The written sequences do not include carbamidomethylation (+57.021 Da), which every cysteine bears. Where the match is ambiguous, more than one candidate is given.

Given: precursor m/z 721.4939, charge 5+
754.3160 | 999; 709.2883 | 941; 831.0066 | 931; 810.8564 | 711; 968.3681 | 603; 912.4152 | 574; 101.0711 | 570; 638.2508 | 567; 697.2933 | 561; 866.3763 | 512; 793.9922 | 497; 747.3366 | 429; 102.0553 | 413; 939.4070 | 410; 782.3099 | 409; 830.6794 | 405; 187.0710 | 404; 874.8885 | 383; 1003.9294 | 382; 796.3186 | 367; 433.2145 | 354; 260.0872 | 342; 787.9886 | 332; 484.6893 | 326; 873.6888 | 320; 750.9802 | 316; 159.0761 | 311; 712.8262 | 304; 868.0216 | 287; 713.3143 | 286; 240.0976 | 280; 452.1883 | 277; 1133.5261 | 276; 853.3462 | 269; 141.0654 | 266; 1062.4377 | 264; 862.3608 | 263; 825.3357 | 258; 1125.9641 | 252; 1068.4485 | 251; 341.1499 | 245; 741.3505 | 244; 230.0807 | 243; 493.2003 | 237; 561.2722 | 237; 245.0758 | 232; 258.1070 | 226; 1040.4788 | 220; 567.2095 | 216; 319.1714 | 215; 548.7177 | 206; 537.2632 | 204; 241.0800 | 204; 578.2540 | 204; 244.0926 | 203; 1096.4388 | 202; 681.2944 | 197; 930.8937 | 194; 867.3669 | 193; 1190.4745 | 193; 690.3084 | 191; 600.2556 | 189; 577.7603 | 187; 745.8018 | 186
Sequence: ADAGHDAASGDQQEDEEEQLNGHHAEDGEQNGSR (99%)
Modified residues: none
Elemental formula: C139H207N49O65
Calculated monoisotopic mass: 3602.4399 Da
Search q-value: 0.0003
Observed mass: 3602.433 Da
Order taken from the database: A1-D2, G4-H5, G22-H23, A25-E26, G32-R34
Ion assignments:
| m/z | ion |
|---|---|
| 101.0711 | immonium Q |
| 102.0553 | immonium E |
| 159.0761 | a2 |
| 187.0710 | b2 |
| 240.0976 | b3-H2O |
| 244.0926 | internal DQ |
| 245.0758 | internal ED |
| 258.1070 | b3 |
| 260.0872 | internal SGD |
| 319.1714 | y3 |
| 433.2145 | y4 |
| 452.1883 | b5 |
| 484.6893 | b11^2 |
| 548.7177 | b12^2 |
| 561.2722 | y5 |
| 567.2095 | b6 |
| 600.2556 | y11^2 |
| 638.2508 | b7 |
| 681.2944 | a8 |
| 690.3084 | y6 |
| 697.2933 | y13^2 |
| 709.2883 | b8 |
| 745.8018 | y14-NH3^2 |
| 747.3366 | y7 |
| 750.9802 | y20^3 |
| 754.3160 | y14^2 |
| 793.9922 | y21^3 |
| 796.3186 | b9 |
| 810.8564 | y15^2 |
| 853.3462 | b10 |
| 862.3608 | y8 |
| 866.3763 | y16-NH3^2 |
| 874.8885 | y16^2 |
| 930.8937 | y17-NH3^2 |
| 939.4070 | y17^2 |
| 968.3681 | b11 |
| 1003.9294 | y18^2 |
| 1062.4377 | y10 |
| 1068.4485 | y19^2 |
| 1125.9641 | y20^2 |
| 1190.4745 | y21^2 |

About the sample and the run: The sample material stems from Marchantia polymorpha. Conditions of this sample: run type: fraction series; material: thallus with rhizoids; pooled conditions: Tak-1, Tak-2, Mpfer-1, Mpmri-1; extract: strong cation exchange fractionation; fraction: SCX fraction 6. Digestion protease: trypsin. Data were collected with HCD fragmentation on Q Exactive Plus.